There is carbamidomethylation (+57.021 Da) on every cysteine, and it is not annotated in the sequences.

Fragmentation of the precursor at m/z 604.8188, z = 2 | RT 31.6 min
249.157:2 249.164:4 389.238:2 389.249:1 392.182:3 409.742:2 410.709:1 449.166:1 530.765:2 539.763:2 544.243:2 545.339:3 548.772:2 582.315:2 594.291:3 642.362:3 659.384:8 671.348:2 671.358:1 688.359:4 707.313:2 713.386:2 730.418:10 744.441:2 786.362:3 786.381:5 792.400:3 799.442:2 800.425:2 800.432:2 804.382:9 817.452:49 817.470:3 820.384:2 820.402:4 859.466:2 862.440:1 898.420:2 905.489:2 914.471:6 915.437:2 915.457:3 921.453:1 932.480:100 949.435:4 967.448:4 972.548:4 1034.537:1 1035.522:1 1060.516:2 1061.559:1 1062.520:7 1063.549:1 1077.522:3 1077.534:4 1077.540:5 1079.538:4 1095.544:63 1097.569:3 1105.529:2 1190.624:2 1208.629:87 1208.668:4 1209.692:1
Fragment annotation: 249.16 a2; 389.24 y3; 392.18 b3; 539.76 y9-NH3^2; 545.34 y4; 642.36 y5-NH3; 659.38 y5; 730.42 y6; 792.40 a7; 799.44 y7-H2O; 800.43 y7-NH3; 817.45 y7; 820.40 b7; 914.47 y8-H2O; 932.48 y8; 1062.52 b9; 1077.53 y9-H2O; 1095.54 y9; 1208.63 precursor
Possible identities:
- IYDSANRLEK (confidence 0.95)
Modified residues: none | Theoretical neutral mass: 1207.6197 Da | Error: +2.8 ppm | Intensity explained: 76% | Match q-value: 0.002 | Peptide ends: one end was not made by the enzyme

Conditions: Sampled organism(s): Chryseobacterium nematophagum. Sample details: material: culture supernatant (secreted proteins); genotype: wild type; time: overnight culture; extract: TCA precipitation. Protein digestion was performed with trypsin. Measurements were performed with timsTOF HT as the instrument.